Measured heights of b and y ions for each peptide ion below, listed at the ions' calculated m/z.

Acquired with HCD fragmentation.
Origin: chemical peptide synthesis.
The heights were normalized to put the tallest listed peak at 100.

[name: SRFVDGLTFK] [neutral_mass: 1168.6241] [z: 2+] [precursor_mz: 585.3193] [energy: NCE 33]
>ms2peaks
(147.113;81) <y1>
(244.140;9) <b2>
(294.181;84) <y2>
(331.666;2) <b6²⁺>
(388.208;3) <b7²⁺>
(391.209;3) <b3>
(395.229;31) <y3>
(438.732;15) <b8²⁺>
(490.277;9) <b4>
(508.313;3) <y4>
(512.267;1) <b9²⁺>
(541.803;1) <y9²⁺>
(565.334;32) <y5>
(605.304;100) <b5>
(662.326;48) <b6>
(680.361;10) <y6>
(775.410;74) <b7>
(779.430;7) <y7>
(876.457;80) <b8>
(926.498;13) <y8>
(1023.526;27) <b9>
END

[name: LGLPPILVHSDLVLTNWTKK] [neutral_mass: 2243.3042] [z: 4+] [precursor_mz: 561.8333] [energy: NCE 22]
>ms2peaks
(171.113;4) <b2>
(284.197;9) <b3>
(445.758;1) <y7²⁺>
(562.335;41) <y4>
(622.028;6) <y16³⁺>
(652.864;1) <y11²⁺>
(654.379;100) <y17³⁺>
(677.908;1) <b13²⁺>
(692.073;5) <y18³⁺>
(711.081;5) <y19³⁺>
(721.394;1) <y12²⁺>
(770.928;1) <y13²⁺>
(777.425;1) <y6>
(827.470;1) <y14²⁺>
(890.509;1) <y7>
(932.538;2) <y16²⁺>
(981.065;1) <y17²⁺>
END

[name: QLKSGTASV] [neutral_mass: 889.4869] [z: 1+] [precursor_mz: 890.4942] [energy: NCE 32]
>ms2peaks
(205.118;4) <y2>
(242.150;31) <b2>
(370.245;15) <b3>
(434.225;4) <y5>
(457.277;27) <b4>
(514.298;11) <b5>
(521.257;9) <y6>
(615.346;17) <b6>
(649.352;100) <y7>
(686.383;24) <b7>
(762.436;12) <y8>
(773.415;22) <b8>
END

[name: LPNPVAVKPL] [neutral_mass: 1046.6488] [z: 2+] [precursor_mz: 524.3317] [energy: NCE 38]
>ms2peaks
(132.102;3) <y1>
(211.144;17) <b2>
(229.155;100) <y2>
(325.187;11) <b3>
(357.250;25) <y3>
(362.242;16) <y7²⁺>
(410.258;1) <b8²⁺>
(419.263;1) <y8²⁺>
(422.240;2) <b4>
(456.318;5) <y4>
(458.784;1) <b9²⁺>
(467.790;4) <y9²⁺>
(521.308;4) <b5>
(527.355;14) <y5>
(592.345;8) <b6>
(626.424;6) <y6>
(691.414;2) <b7>
(723.476;22) <y7>
(819.509;1) <b8>
(837.519;4) <y8>
(934.572;1) <y9>
END

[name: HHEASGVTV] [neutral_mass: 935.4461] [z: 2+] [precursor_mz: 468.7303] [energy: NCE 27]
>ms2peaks
(118.086;30) <y1>
(219.134;90) <y2>
(275.125;17) <b2>
(410.191;74) <b8²⁺>
(619.258;37) <b6>
(718.327;100) <b7>
(819.374;34) <b8>
END

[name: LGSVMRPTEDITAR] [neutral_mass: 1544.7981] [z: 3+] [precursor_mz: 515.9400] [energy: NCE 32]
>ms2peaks
(171.113;12) <b2>
(175.119;6) <y1>
(246.156;1) <y2>
(258.145;4) <b3>
(347.204;4) <y3>
(357.213;1) <b4>
(451.733;2) <y8²⁺>
(460.288;12) <y4>
(486.253;1) <b9²⁺>
(488.254;1) <b5>
(529.783;4) <y9²⁺>
(543.766;1) <b10²⁺>
(575.315;4) <y5>
(595.303;33) <y10²⁺>
(644.355;1) <b6>
(644.838;13) <y11²⁺>
(650.832;1) <b12²⁺>
(686.350;1) <b13²⁺>
(688.354;47) <y12²⁺>
(704.357;1) <y6>
(716.864;100) <y13²⁺>
(805.405;1) <y7>
(902.458;8) <y8>
(1086.525;1) <b10>
END

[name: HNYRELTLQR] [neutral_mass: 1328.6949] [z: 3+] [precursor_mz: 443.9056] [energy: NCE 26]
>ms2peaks
(175.119;6) <y1>
(252.109;7) <b2>
(286.140;3) <b4²⁺>
(303.178;2) <y2>
(350.662;4) <b5²⁺>
(407.204;3) <b6²⁺>
(415.172;1) <b3>
(416.262;5) <y3>
(457.728;5) <b7²⁺>
(514.270;4) <b8²⁺>
(517.309;8) <y4>
(539.804;27) <y8²⁺>
(578.299;3) <b9²⁺>
(596.825;100) <y9²⁺>
(630.393;3) <y5>
(759.436;3) <y6>
(914.448;1) <b7>
END

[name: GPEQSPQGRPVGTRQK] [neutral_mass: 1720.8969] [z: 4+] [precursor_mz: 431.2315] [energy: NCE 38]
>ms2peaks
(147.113;4) <y1>
(155.081;56) <b2>
(275.171;3) <y2>
(284.124;13) <b3>
(295.174;2) <y5²⁺>
(393.235;7) <y7²⁺>
(408.570;31) <y11³⁺>
(412.183;3) <b4>
(431.272;3) <y3>
(471.286;4) <y8²⁺>
(499.215;3) <b5>
(499.796;100) <y9²⁺>
(563.826;92) <y10²⁺>
(589.342;25) <y5>
(612.352;90) <y11²⁺>
(655.868;48) <y12²⁺>
(688.410;6) <y6>
(719.897;4) <y13²⁺>
(785.463;39) <y7>
END